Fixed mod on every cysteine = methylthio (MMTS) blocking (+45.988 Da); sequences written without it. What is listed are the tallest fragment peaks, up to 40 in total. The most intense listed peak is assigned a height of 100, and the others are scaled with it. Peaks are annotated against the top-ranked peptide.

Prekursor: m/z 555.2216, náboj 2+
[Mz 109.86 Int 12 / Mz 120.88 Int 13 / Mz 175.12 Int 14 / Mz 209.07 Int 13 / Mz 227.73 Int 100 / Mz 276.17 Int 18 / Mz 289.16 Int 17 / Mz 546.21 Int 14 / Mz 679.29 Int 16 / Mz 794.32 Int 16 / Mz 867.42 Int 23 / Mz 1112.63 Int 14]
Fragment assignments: 175.12: y(1); 289.16: y(3); 679.29: y(7); 794.32: y(8); 546.21: prec-H2O++
Proposed sequence: EADDGCALGGR
Probability: 90%
Not ruled out: none
Precursor error: +0.8 ppm
Matched intensity: 29%
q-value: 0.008
Measured neutral mass: 1108.429 Da
Residues the ladder does not order: E1-D3, G5-L8

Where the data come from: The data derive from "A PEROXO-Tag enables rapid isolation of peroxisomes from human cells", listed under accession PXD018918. Taxon: Homo sapiens. Recorded for this sample: strain: HEK293T; material: whole-cell lysate; extract: none (whole-cell digest); pool: Control-PEROXO and HA-PEROXO cells combined, high pH fractionated. Cleaved with trypsin. Instrument of acquisition: Q Exactive HF-X.